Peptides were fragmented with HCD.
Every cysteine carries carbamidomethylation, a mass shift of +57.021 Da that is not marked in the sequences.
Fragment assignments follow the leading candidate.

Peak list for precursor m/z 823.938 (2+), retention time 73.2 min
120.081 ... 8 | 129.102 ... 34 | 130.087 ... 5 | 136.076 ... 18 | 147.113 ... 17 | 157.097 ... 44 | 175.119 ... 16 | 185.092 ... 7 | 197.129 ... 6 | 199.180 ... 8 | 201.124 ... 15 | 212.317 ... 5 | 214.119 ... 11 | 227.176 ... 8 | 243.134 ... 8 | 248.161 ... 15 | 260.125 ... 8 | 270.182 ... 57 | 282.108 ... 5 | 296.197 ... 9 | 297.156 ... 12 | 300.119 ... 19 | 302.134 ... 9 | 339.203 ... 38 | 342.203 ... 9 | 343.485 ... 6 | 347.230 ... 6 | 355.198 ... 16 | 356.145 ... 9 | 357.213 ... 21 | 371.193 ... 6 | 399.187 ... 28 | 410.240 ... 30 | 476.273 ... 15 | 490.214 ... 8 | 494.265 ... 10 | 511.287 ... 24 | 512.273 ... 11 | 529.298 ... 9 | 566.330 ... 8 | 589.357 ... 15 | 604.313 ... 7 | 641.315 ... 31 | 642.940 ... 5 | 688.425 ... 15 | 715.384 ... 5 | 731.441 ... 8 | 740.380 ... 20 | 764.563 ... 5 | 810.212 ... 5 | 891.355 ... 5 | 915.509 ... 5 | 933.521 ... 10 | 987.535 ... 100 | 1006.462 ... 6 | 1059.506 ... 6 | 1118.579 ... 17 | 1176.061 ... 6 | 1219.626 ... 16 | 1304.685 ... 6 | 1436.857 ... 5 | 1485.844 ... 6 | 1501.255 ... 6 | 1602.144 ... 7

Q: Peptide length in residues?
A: The peptide has 15 residues.

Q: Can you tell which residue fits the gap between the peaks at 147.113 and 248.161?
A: The difference is 101.048, which corresponds to threonine (T), residue mass 101.048.

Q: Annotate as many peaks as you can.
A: y1 +K 147.113, y2 +T 248.161, y3 +V 347.230, y4 +E 476.273, y5 +L 589.357, y6 +V 688.425, y9 +PSD 987.535, y10 +M 1118.579, y11 +T 1219.626, b1 +(carb)-L 157.097, b2 +L 270.182, b3 +S 357.213, b5 +AT 529.298, y1-NH3 130.087, b3-H2O 339.203, b4-H2O 410.240, b5-H2O 511.287, a1 129.102, int PS 185.092, int LS 201.124, int LE 243.134, int SAT 260.125, int PSD-H2O 282.108, int PSD 300.119, int SDV 302.134, int VLE 342.203, int PSDV 399.187, int PSDVL 512.273, int PSDVLE 641.315

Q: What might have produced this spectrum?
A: (carb)-LLSATMPSDVLEVTK (99%)

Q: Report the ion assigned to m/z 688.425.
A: m/z 688.425 corresponds to y6, i.e. the last 6 residues (VLEVTK), charge 1+.

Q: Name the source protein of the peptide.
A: Eukaryotic initiation factor 4A-I (EIF4A1, P60842), residues 211 to 225.

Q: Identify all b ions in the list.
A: b1, b2, b3 and b5.